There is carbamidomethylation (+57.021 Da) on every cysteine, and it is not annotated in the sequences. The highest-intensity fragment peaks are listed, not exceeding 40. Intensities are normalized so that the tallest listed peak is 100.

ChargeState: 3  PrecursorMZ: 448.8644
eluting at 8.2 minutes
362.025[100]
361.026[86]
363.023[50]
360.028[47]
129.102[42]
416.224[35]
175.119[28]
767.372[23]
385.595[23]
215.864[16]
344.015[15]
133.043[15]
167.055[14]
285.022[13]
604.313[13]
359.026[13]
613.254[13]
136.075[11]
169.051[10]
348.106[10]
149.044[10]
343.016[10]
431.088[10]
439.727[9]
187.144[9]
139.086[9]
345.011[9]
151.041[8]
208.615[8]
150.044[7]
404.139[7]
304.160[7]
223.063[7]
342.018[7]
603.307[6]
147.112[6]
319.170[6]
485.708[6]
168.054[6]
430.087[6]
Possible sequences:
- LTCHEAGCPSGR, low
Observed mass: 1343.571 Da
Assigned peaks:
133.043 → Imm-C(cam)
175.119 → y1
187.144 → a2
208.615 → y4^2
319.170 → y3
416.224 → y4
485.708 → y9^2

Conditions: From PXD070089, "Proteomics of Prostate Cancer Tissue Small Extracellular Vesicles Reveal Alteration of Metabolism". Taxonomy: Mus musculus. Sample conditions: material: prostate tissue small extracellular vesicles; extract: ultracentrifugation with iodixanol density cushion. Digestion enzyme: trypsin. MS/MS on Q Exactive HF, fragmentation by HCD.